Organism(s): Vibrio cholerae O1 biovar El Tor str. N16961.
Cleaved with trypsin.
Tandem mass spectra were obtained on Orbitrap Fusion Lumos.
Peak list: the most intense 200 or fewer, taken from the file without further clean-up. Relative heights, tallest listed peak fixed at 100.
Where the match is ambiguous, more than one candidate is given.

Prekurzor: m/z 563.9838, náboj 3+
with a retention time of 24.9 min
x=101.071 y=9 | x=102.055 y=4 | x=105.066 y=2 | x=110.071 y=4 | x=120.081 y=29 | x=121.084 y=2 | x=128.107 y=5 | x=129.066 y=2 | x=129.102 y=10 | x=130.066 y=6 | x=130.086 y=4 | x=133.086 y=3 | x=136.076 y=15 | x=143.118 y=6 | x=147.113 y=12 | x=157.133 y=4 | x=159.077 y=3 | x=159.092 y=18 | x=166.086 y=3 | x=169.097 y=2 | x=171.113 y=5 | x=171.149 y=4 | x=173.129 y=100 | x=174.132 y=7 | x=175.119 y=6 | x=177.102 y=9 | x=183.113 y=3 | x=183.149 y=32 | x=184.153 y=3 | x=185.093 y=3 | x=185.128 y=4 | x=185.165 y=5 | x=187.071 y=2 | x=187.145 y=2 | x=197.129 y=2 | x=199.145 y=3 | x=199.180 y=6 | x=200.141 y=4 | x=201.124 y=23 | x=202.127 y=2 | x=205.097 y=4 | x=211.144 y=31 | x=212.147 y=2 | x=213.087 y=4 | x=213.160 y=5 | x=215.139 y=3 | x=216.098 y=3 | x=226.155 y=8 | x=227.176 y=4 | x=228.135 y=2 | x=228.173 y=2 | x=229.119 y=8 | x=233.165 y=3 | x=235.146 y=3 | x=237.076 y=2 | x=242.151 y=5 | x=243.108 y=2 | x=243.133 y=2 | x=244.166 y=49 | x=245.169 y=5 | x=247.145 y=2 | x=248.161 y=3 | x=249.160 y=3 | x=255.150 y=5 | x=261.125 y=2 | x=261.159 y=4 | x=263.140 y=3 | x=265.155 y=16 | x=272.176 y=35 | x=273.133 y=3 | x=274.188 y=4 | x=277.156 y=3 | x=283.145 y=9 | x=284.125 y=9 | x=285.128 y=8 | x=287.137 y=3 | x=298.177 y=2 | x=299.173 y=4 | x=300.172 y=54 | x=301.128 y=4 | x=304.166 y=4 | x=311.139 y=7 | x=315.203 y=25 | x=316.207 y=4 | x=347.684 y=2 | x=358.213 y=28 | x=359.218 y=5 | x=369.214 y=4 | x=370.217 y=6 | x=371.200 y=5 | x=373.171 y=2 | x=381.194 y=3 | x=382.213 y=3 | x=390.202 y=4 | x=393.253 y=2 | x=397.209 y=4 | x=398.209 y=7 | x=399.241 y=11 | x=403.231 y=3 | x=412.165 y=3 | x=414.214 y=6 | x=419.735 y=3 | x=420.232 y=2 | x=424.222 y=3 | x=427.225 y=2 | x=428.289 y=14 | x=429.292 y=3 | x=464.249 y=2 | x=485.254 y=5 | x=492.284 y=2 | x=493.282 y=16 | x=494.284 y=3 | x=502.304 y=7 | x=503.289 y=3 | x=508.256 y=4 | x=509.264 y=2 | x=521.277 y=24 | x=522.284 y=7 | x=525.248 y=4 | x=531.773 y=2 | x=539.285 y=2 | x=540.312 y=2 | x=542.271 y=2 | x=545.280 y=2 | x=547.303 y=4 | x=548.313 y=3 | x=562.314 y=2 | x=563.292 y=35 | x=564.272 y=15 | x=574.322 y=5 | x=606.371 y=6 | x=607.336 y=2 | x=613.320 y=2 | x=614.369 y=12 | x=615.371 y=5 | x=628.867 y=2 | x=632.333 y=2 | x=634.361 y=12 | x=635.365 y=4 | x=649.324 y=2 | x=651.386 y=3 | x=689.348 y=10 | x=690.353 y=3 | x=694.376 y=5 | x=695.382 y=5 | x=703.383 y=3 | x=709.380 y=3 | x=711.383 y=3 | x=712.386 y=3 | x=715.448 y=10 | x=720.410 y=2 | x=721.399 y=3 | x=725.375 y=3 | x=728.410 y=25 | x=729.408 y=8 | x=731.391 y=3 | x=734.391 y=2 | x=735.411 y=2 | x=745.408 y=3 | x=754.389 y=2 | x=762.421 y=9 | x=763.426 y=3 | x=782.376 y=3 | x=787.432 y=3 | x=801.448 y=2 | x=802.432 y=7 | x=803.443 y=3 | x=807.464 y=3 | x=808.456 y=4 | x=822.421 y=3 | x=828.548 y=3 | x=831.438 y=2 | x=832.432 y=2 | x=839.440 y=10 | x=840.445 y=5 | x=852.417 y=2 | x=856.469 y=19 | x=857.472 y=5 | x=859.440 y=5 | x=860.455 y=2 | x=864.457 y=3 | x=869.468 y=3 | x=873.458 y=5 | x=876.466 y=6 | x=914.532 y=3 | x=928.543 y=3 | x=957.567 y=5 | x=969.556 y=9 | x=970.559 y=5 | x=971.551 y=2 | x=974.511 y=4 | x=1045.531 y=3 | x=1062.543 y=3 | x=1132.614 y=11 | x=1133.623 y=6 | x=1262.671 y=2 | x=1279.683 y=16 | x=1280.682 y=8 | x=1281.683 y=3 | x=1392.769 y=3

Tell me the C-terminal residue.
Lysine (K)

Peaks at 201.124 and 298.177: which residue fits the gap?
The observed gap, 97.053, agrees with the residue mass of proline (P), 97.053.

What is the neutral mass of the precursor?
It comes to 1688.930 Da, via (m/z − 1.00728) × 3.

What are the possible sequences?
#1 SIPLFYLQNWLAPK [0.99]

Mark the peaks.
y1 (147.113); y2 (244.166); y3 (315.203); y4 (428.289); y5 (614.369); y6 (728.410); y7 (856.469); y8 (969.556); y9 (1132.614); y10 (1279.683); y11 (1392.769); y12 2+ (745.408); b2 (201.124); b3 (298.177); b6 (721.399); b10 (1262.671); y1-H2O (129.102); y1-NH3 (130.086); y2-H2O (226.155); y5-NH3 2+ (299.173); y6-NH3 (711.383); y7-NH3 (839.440); b2-H2O (183.113); b4-H2O (393.253); b6-H2O (703.383); a2 (173.129); PLF internal (358.213); NWL internal (414.214); LFY internal (424.222); NWLA internal (485.254); PLFY internal (521.277); LQNW internal (542.271); PLFYL internal (634.361); PLFYLQ internal (762.421); imm(Q) (101.071); imm(F) (120.081); imm(Y) (136.076); imm(W) (159.092); imm(F) 13C (121.084); a2 13C (174.132); b2 13C (202.127); y2 13C (245.169); y3 13C (316.207); PLF internal 13C (359.218); y4 13C (429.292); PLFY internal 13C (522.284); y5 13C (615.371); PLFYL internal 13C (635.365); y6-NH3 13C (712.386); y6 13C (729.408); PLFYLQ internal 13C (763.426); y7-NH3 13C (840.445); y7 13C (857.472); y8 13C (970.559); y9 13C (1133.623); y10 13C (1280.682); y10 13C2 (1281.683)